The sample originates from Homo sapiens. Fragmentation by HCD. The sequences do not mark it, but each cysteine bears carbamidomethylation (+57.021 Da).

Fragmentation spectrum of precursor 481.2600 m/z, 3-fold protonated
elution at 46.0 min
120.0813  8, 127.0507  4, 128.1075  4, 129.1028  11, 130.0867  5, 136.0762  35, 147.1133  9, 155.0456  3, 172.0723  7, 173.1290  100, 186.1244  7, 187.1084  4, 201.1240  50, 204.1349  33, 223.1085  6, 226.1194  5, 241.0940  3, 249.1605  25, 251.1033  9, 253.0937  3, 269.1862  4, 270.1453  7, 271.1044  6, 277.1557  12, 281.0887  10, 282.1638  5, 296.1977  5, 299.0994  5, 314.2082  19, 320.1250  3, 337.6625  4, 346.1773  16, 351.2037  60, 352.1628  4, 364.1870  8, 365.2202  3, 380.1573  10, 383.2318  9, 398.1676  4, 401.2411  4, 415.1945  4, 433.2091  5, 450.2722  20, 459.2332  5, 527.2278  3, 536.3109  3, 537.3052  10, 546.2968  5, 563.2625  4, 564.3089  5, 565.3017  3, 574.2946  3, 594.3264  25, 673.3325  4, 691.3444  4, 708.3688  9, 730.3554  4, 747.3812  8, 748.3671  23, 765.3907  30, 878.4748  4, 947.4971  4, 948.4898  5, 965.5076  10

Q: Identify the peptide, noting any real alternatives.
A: SLLYSIGNGSVFGK [firm, 99%]

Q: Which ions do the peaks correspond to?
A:
173.1290,a2
351.2037,y3
201.1240,b2
136.0762,imm(Y)
204.1349,y2
765.3907,y8
594.3264,y6
249.1605,int(LY-CO)
748.3671,y8-NH3
450.2722,y4
314.2082,b3
346.1773,y7-NH3²⁺
277.1557,int(LY)
129.1028,y1-H2O
965.5076,y10
537.3052,y5
147.1133,y1
708.3688,y7
251.1033,int(YS)
120.0813,imm(F)
364.1870,int(LYS)
747.3812,y8-H2O
172.0723,int(GN)
186.1244,y2-H2O
223.1085,int(YS-CO)
130.0867,y1-NH3
564.3089,b5
546.2968,b5-H2O
296.1977,b3-H2O
948.4898,y10-NH3
947.4971,y10-H2O
691.3444,y7-NH3
187.1084,y2-NH3
878.4748,y9
536.3109,a5

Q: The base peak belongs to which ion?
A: m/z 173.1290 is assigned as a2, that is, the first 2 residues (SL), charge 1+, minus CO.